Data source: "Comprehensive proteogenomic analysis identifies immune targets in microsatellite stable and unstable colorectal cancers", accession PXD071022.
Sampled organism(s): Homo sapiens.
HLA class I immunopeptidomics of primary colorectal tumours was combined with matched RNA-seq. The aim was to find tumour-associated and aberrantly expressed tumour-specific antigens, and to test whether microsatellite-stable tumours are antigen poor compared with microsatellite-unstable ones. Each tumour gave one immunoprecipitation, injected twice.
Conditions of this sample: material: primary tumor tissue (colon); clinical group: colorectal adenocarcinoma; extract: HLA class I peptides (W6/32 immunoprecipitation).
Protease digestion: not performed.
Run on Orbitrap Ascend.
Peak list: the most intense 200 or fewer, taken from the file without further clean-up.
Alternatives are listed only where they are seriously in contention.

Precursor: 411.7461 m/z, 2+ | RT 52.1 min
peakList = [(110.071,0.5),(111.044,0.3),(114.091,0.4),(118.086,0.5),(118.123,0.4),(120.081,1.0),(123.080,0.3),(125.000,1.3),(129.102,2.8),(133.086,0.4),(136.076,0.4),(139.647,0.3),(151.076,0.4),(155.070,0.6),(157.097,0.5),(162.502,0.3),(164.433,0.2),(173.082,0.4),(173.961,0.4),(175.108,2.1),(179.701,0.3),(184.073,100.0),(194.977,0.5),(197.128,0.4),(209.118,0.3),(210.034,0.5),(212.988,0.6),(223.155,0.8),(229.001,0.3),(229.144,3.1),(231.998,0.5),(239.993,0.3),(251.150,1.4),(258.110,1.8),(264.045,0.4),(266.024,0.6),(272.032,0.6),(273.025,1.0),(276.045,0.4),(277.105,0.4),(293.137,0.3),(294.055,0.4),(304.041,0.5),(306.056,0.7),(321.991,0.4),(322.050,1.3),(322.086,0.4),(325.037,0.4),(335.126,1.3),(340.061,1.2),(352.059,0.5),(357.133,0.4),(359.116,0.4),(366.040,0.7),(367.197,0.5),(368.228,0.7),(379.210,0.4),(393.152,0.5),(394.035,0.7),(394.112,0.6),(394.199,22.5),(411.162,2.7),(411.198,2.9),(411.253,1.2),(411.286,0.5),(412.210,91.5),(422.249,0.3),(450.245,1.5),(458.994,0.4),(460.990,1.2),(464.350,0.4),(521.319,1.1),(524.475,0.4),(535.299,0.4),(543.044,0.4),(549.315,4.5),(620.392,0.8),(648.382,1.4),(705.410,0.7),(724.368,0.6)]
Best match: HLAGAVVGV 85%
Elemental formula: C37H63N11O10
Calculated monoisotopic mass: 821.4759 Da
Precursor error: +2.1 ppm
Intensity explained: 6%
Cleavages seen: 6 of 8
Protein match: Rhomboid-related protein 1 (RHBDL1, O75783)
Precursor neutral mass: 821.478 Da
Order not shown by the fragments: H1-L2, A3-G4
Annotation: 110.071: imm. H | 118.086: y1 | 157.097: y2-H2O | 175.108: y2 | 223.155: a2 | 251.150: b2 | 379.210: b4 | 422.249: a5 | 450.245: b5 | 521.319: a6 | 549.315: b6 | 648.382: b7 | 705.410: b8